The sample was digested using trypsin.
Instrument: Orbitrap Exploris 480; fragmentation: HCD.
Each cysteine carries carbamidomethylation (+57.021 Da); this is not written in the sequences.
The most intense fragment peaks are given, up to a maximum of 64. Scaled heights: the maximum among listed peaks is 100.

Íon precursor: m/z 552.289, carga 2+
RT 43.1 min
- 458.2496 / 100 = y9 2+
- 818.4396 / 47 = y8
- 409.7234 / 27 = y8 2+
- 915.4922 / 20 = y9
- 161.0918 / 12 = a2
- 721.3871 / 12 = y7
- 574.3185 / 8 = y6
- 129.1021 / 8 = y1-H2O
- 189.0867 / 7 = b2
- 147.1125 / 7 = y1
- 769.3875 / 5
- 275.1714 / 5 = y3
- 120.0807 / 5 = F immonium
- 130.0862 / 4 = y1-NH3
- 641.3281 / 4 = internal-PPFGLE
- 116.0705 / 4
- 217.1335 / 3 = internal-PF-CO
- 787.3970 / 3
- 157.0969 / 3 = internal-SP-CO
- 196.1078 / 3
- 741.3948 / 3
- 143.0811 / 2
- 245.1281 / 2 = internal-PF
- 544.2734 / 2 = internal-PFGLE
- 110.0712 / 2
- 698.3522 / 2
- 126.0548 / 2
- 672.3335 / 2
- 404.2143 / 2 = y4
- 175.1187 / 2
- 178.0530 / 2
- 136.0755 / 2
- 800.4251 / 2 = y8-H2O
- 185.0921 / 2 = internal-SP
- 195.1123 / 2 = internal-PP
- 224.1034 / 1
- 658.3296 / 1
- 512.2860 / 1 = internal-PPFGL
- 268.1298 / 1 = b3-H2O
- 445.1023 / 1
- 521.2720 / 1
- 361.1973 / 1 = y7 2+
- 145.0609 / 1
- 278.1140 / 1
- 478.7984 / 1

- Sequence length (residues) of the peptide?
  Residue count: 11.

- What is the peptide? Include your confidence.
  TSPPFGLEGAK
Confidence: secure, 99%

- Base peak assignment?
  The annotation at m/z 458.2496 is y9 2+, which stands for the last 9 residues (PPFGLEGAK), charge 2+.

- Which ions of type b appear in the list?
  b2.